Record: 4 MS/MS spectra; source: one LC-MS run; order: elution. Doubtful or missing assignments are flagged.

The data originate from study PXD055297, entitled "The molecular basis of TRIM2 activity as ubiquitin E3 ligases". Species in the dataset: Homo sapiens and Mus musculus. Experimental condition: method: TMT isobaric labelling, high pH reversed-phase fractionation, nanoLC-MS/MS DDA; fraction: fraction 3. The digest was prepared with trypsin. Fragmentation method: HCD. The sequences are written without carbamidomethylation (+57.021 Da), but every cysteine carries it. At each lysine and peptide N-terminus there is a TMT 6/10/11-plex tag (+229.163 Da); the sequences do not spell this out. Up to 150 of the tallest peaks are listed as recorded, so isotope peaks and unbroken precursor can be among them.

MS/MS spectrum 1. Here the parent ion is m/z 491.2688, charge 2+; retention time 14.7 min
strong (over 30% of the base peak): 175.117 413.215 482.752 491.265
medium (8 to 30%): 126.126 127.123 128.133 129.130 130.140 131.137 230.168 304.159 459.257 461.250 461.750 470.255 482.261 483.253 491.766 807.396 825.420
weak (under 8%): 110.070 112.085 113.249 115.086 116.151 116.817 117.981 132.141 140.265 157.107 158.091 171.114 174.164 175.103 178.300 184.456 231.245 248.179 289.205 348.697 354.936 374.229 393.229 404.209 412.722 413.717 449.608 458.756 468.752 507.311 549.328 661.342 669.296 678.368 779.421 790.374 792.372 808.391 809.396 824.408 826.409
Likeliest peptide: not identified

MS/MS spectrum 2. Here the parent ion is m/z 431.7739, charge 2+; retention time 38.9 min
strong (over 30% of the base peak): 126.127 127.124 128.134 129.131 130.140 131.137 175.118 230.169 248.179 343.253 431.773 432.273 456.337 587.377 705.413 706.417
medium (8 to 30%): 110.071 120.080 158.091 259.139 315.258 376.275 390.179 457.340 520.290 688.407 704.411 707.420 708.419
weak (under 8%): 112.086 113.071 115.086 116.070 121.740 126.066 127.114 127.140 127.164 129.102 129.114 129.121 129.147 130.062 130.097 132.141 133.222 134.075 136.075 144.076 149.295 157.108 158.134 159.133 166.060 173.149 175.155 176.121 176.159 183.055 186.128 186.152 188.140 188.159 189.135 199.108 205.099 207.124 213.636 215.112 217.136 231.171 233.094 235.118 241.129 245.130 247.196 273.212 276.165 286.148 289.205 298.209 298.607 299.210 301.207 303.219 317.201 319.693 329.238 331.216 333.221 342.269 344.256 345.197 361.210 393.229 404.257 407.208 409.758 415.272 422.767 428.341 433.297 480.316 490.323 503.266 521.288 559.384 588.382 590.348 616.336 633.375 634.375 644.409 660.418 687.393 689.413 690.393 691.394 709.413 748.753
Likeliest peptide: no reliable match

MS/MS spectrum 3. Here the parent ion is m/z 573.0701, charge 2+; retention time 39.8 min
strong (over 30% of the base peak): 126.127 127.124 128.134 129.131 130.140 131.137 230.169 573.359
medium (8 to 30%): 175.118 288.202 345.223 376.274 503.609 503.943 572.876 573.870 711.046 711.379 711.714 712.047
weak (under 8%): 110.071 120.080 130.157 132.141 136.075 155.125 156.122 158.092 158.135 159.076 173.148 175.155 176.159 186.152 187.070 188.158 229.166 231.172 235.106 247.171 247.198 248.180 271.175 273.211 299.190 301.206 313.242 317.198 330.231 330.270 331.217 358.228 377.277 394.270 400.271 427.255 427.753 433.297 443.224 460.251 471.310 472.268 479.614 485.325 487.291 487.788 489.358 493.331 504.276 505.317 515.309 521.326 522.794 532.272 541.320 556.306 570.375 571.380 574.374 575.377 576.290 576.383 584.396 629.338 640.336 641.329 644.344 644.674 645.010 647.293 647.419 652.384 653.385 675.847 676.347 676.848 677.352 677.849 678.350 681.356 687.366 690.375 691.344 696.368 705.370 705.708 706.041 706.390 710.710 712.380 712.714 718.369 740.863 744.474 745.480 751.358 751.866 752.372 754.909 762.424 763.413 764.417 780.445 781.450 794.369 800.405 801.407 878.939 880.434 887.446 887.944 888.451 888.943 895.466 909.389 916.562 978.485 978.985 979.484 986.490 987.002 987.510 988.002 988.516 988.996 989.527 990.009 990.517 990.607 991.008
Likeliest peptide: no reliable match

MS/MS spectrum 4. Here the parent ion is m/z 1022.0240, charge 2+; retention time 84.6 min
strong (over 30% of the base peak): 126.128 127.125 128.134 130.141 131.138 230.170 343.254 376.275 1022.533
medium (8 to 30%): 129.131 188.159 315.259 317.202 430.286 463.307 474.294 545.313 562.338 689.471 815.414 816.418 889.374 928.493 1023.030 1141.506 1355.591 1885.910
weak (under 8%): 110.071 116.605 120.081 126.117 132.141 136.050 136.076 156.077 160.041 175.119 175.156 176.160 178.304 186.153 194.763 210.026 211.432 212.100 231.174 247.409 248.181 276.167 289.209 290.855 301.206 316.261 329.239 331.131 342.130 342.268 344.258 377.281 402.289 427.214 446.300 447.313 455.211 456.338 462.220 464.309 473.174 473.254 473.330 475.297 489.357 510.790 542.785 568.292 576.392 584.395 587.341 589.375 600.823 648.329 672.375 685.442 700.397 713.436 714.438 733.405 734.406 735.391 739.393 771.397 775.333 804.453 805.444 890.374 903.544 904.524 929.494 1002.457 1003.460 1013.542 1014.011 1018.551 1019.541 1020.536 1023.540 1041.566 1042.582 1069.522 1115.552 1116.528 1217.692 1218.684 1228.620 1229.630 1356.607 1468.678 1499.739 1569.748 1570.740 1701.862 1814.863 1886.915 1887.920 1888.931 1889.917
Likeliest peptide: not identified